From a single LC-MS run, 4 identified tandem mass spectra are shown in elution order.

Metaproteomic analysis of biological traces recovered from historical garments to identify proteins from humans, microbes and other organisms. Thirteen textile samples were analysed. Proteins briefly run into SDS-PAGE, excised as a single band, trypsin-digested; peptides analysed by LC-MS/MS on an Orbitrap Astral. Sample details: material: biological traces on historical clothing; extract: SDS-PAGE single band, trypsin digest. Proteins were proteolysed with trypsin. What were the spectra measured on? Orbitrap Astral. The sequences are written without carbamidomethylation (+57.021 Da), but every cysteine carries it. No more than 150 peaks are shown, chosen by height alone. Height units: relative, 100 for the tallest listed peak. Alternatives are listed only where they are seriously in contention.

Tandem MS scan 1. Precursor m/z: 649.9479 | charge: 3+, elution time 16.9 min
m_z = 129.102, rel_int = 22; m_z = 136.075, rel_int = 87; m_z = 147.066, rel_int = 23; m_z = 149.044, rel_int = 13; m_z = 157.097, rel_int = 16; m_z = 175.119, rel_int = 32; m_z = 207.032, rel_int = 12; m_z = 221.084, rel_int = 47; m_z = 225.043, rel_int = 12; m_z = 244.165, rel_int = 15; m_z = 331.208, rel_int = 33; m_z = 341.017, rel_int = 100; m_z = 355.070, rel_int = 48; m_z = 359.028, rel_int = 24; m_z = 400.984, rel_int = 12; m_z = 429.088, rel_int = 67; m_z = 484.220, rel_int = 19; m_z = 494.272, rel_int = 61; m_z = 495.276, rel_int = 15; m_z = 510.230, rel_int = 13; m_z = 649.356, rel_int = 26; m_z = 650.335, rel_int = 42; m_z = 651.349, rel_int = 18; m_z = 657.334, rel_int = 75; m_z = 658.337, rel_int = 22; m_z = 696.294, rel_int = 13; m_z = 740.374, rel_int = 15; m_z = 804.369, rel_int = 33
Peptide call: GVSHEDANGNYM(ox)YYGVR
Confidence: very strong
Peak assignments:
| m/z | ion |
|---|---|
| 129.102 | a2 |
| 136.075 | imm(Y) |
| 157.097 | b2 |
| 175.119 | y1 |
| 331.208 | y3 |
| 484.220 | y7²⁺ |
| 494.272 | y4 |
| 495.276 | y4 M+1 |
| 510.230 | b5 |
| 657.334 | y5 |
| 658.337 | y5 M+1 |
| 696.294 | b7 |
| 740.374 | y6-CH4SO |
| 804.369 | y6 |

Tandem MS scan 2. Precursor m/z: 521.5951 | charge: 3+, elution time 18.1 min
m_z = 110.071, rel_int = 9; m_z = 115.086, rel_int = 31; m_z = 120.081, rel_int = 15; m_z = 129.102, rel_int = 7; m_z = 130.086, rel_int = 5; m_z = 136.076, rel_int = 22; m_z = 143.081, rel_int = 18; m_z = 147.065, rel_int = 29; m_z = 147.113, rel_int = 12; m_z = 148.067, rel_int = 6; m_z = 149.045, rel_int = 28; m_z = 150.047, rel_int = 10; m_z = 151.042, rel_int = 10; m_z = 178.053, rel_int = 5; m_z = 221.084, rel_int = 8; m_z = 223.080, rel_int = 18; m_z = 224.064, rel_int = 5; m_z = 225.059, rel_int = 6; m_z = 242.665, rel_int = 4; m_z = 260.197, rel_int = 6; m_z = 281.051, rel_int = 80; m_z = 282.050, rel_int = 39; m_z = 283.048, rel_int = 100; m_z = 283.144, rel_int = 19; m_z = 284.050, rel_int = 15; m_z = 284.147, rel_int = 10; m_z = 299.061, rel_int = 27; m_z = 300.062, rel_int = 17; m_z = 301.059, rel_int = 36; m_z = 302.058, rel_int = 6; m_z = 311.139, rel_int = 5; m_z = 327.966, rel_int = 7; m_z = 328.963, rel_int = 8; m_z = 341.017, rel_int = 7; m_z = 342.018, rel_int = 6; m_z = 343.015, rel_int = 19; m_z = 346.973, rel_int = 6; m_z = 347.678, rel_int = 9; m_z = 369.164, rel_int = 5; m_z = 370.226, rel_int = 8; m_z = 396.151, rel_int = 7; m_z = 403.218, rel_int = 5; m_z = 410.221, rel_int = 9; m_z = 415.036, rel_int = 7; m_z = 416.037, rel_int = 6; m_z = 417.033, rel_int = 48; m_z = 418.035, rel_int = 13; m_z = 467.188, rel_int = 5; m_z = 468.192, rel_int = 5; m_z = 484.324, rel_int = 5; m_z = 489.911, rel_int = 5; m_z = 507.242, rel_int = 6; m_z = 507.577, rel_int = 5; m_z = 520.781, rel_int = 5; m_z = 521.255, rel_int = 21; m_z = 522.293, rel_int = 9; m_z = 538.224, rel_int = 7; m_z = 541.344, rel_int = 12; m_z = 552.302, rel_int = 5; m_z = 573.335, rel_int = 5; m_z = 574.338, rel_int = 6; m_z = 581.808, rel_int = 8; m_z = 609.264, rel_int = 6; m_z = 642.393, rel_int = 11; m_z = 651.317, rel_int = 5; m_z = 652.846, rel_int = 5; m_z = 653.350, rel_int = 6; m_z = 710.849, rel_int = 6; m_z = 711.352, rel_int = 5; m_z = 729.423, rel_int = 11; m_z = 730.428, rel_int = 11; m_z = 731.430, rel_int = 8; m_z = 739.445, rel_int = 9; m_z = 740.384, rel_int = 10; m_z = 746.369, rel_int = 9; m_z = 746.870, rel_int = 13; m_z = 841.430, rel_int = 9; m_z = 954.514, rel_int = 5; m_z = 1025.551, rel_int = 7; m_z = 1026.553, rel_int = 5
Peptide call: AAEEHALTSTEYIK
Confidence: very strong
Peak assignments:
| m/z | ion |
|---|---|
| 110.071 | imm(H) |
| 115.086 | a2 |
| 129.102 | y1-H2O |
| 130.086 | y1-NH3 |
| 136.076 | imm(Y) |
| 143.081 | b2 |
| 147.113 | y1 |
| 260.197 | y2 |
| 396.151 | int EEH |
| 403.218 | int LTST |
| 467.188 | int AEEH |
| 507.242 | int TEYI |
| 538.224 | b5 |
| 552.302 | y4 |
| 581.808 | y10²⁺ |
| 609.264 | b6 |
| 653.350 | y5 |
| 710.849 | y12²⁺ |
| 711.352 | y12²⁺ M+1 |
| 740.384 | y6 |
| 746.369 | y13²⁺ |
| 746.870 | y13²⁺ M+1 |
| 841.430 | y7 |
| 954.514 | y8 |
| 1025.551 | y9 |
| 1026.553 | y9 M+1 |

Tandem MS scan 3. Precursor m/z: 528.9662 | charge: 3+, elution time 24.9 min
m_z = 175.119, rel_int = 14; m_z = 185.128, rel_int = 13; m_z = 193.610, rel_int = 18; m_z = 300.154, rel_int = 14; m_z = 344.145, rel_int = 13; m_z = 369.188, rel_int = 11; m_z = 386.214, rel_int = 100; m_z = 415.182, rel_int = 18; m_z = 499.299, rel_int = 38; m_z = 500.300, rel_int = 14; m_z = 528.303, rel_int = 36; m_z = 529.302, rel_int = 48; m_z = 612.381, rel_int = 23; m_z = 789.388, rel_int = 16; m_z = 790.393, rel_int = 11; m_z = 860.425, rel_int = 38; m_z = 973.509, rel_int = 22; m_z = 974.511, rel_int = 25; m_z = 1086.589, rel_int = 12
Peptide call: VRPASYDALLIPGGR
Confidence: strong
Peak assignments:
| m/z | ion |
|---|---|
| 175.119 | y1 |
| 185.128 | int AL |
| 193.610 | y4²⁺ |
| 300.154 | int DAL |
| 369.188 | y4-NH3 |
| 386.214 | y4 |
| 499.299 | y5 |
| 500.300 | y5 M+1 |
| 612.381 | y6 |
| 789.388 | b7 |
| 790.393 | b7 M+1 |
| 860.425 | b8 |
| 973.509 | b9 |
| 974.511 | b9 M+1 |
| 1086.589 | b10 |

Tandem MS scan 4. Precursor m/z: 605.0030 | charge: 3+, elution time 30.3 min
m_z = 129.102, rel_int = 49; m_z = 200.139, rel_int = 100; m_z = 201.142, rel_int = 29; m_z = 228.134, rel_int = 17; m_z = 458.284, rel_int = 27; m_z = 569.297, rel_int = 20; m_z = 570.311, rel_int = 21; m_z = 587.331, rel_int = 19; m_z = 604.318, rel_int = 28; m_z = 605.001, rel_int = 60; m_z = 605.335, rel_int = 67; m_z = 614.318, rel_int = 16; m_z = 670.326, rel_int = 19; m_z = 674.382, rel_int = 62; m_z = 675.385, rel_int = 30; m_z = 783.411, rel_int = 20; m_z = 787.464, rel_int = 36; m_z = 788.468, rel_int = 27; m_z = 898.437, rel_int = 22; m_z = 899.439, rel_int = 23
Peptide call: GNRDNLIDKLSAVLER
Confidence: strong
Peak assignments:
| m/z | ion |
|---|---|
| 200.139 | int NL-CO |
| 201.142 | int NL-CO M+1 |
| 228.134 | int NL |
| 458.284 | y8²⁺ |
| 570.311 | b10²⁺ |
| 605.001 | precursor³⁺ |
| 605.335 | precursor³⁺ M+1 |
| 670.326 | b6 |
| 674.382 | y6 |
| 675.385 | y6 M+1 |
| 783.411 | b7 |
| 787.464 | y7 |
| 788.468 | y7 M+1 |
| 898.437 | b8 |
| 899.439 | b8 M+1 |